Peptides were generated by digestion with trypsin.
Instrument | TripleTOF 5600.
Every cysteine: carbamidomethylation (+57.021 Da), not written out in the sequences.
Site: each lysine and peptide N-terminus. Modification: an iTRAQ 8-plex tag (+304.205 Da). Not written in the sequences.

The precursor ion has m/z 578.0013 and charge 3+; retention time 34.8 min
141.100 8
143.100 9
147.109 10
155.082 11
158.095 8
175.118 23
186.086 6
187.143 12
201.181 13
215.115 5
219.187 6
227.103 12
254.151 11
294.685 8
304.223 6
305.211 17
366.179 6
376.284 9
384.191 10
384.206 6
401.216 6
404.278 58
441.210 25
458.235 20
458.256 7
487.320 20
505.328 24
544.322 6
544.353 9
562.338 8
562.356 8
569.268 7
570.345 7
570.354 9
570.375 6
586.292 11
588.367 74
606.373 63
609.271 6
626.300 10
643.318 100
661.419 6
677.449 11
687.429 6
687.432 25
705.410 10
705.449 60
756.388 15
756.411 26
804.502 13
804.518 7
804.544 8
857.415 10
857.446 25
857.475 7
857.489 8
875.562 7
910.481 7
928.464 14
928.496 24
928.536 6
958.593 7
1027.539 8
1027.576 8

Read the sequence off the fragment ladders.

The precursor ion at m/z 578.0013 carries charge 3+, so its neutral mass is 1730.982 Da.

Here is the y series, read from the C-terminus and starting from water plus a proton (19.018):
y1 175.118: +156.100 = R
y3 401.216: +226.098 = possibly E + P
y4 458.235: +57.019 = G
y5 586.292: +128.057 = Q
y6 643.318: +57.026 = G
y7 756.411: +113.093 = L/I
y8 857.446: +101.035 = T
y9 928.496: +71.050 = A
Subtract the last y ion from the whole peptide (MH+): 803.49 = residues not identified by this step

In the b series, reading runs from the N-terminus and begins at a proton (1.007):
b1 404.278: +403.271 = V with the terminal +304.21
b2 505.328: +101.050 = T
b3 606.373: +101.045 = T
b4 705.449: +99.076 = V
b5 804.518: +99.069 = V
b6 875.562: +71.044 = A

Combined: VTTVVATLGQG<226.098>R. These steps give only the mass of each gap. I and L are not distinguished.

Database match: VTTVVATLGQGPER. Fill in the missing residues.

The gap of 226.098 is PE, calculated 226.095.
Peptide mass: 1730.983 Da (calculated).

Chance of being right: 0.99
Ions assigned: 175.118 y1 +R; 401.216 y3 +PE; 458.235 y4 +G; 586.292 y5 +Q; 643.318 y6 +G; 756.411 y7 +L; 857.446 y8 +T; 928.496 y9 +A; 1027.539 y10 +V; 404.278 b1 +V; 505.328 b2 +T; 606.373 b3 +T; 705.449 b4 +V; 804.518 b5 +V; 875.562 b6 +A; 158.095 y1-NH3; 384.191 y3-NH3; 441.210 y4-NH3; 569.268 y5-NH3; 626.300 y6-NH3; 910.481 y9-H2O; 487.320 b2-H2O; 588.367 b3-H2O; 687.432 b4-H2O; 958.593 b7-H2O; 376.284 a1; 677.449 a4; 155.082 internal GP; 186.086 internal GQ; 227.103 internal PE; 305.211 tag ion